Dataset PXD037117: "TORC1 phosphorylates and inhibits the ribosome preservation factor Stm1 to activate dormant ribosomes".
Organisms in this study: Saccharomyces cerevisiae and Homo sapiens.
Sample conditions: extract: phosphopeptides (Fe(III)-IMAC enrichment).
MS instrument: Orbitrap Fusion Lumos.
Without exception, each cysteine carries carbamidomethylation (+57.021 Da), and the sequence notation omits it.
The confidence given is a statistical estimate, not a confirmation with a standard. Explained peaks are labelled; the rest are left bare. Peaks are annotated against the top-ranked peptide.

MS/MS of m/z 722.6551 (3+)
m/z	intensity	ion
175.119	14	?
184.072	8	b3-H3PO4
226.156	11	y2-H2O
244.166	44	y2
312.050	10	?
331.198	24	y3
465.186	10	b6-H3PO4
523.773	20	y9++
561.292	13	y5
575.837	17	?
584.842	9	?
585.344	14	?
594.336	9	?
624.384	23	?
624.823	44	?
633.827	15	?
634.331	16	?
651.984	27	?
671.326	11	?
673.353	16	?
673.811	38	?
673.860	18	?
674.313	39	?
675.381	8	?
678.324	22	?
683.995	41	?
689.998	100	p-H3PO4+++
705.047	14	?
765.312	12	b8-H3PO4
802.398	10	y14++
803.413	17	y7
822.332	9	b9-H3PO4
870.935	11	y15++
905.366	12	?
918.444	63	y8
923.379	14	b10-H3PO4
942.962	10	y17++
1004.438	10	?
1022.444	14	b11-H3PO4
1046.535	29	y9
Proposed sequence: GGS[Phospho]GSHNWGTVKDELTESPK (0.80); alternatively GGSGS[Phospho]HNWGTVKDELTESPK (0.20)
Precursor neutral mass: 2164.943 Da